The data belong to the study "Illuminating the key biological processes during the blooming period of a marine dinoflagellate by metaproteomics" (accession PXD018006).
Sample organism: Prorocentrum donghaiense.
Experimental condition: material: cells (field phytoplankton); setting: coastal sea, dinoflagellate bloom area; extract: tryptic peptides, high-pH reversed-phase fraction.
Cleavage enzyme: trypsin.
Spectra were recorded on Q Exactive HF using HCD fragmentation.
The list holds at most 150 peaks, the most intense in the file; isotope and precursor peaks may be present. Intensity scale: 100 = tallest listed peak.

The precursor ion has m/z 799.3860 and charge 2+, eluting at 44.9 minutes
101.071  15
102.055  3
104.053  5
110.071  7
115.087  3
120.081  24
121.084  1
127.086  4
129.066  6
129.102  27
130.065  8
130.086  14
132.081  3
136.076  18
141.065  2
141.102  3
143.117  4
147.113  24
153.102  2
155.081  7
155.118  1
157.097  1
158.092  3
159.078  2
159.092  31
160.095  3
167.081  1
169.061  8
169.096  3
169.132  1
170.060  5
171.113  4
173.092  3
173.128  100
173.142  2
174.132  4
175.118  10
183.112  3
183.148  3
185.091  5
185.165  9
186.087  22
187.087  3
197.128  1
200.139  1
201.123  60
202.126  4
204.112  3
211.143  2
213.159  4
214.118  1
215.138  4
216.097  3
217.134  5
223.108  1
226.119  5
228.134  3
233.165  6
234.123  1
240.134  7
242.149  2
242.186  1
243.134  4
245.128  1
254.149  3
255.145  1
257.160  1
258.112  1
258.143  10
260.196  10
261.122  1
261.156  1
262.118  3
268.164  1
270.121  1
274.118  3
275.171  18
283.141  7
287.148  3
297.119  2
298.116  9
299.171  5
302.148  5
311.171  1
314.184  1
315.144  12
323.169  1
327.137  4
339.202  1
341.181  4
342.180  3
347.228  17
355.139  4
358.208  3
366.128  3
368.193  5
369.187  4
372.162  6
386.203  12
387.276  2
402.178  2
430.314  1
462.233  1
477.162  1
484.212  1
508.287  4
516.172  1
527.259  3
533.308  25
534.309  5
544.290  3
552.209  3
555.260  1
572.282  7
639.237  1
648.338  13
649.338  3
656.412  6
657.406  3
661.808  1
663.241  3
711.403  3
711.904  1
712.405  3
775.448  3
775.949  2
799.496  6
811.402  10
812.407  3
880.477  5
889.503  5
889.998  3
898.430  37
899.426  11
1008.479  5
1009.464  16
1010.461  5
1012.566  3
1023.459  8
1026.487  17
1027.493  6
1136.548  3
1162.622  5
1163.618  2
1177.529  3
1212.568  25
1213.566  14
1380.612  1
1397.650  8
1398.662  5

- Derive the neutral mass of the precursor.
  It comes to 1596.757 Da, via (m/z − 1.00728) × 2.

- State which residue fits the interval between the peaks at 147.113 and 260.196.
  The gap amounts to 113.083; the matching residue is leucine or isoleucine (L/I) at residue mass 113.084.

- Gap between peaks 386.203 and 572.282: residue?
  The gap amounts to 186.079; the matching residue is tryptophan (W) at residue mass 186.079.

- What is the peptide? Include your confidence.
  SLGQWQSYDWSIK
Match probability: 0.99

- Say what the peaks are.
  * 173.128 = a2
* 201.123 = b2
* 898.430 = y7
* 159.092 = immonium W
* 129.102 = y1-H2O
* 533.308 = y4
* 1212.568 = y9
* 147.113 = y1
* 186.087 = internal GQ
* 136.076 = immonium Y
* 1026.487 = y8
* 347.228 = y3
* 1009.464 = y8-NH3
* 101.071 = immonium Q
* 1213.566 = y9 isotope
* 130.086 = y1-NH3
* 648.338 = y5
* 386.203 = b4
* 315.144 = internal QW
* 899.426 = y7 isotope
* 811.402 = y6
* 258.143 = b3
* 260.196 = y2
* 1397.650 = y11
* 240.134 = b3-H2O
* 572.282 = b5
* 1027.493 = y8 isotope
* 299.171 = internal LGQ
* 1010.461 = y8-NH3 isotope
* 1008.479 = y8-H2O
* 1398.662 = y11 isotope
* 534.309 = y4 isotope
* 368.193 = b4-H2O
* 174.132 = a2 isotope
* 171.113 = internal LG
* 202.126 = b2 isotope
* 143.117 = internal LG-CO
* 274.118 = internal WS
* 287.148 = internal QW-CO
* 216.097 = internal QS
* 160.095 = immonium W isotope
* 552.209 = internal SYDW
* 812.407 = y6 isotope
* 158.092 = internal GQ-CO
* 649.338 = y5 isotope
* 183.112 = b2-H2O
* 366.128 = internal SYD
* 544.290 = a5
* 358.208 = a4
* 402.178 = internal WQS
* 1380.612 = y11-NH3
* 661.808 = y10-H2O^2
* 555.260 = b5-NH3
* 242.186 = y2-H2O

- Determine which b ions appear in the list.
  b2, b3, b4 and b5.